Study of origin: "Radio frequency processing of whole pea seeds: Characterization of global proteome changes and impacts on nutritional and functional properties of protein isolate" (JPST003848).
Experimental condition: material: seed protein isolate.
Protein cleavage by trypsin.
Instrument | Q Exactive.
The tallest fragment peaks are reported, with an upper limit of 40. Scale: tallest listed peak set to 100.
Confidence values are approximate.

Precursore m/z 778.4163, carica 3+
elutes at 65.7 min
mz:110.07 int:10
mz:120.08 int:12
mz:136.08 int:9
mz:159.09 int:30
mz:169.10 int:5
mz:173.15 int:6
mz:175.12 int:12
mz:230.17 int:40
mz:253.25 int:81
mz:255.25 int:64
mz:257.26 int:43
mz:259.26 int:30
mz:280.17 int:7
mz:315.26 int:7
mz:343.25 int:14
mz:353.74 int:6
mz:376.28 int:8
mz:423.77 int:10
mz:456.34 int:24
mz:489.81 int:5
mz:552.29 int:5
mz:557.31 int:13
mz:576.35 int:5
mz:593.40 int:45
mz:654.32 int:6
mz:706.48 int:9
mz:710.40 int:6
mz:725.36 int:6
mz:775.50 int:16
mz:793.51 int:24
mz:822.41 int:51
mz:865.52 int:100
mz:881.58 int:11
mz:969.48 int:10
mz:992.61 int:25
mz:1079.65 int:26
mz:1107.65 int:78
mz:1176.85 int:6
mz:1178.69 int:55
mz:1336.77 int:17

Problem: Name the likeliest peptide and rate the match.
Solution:
1. [+229.1629]-K[+229.1629]YDLEAWFPASQTYR (secure)

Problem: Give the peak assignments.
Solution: b3 = 865.52; b5 = 1107.65; b6 = 1178.69; y7 = 822.41; tag ion = 230.17; W immonium = 159.09; a5 = 1079.65; F immonium = 120.08; y1 = 175.12; y8 = 969.48; Y immonium = 136.08; y6 = 725.36; y5 = 654.32; b4(2+) = 489.81

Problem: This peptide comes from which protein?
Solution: serine--tRNA ligase (KIW84_064043, A0A9D4W976, Pisum sativum), residues 351 to 365 (shared; other genes: 3).

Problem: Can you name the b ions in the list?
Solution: b3, b4, b5 and b6.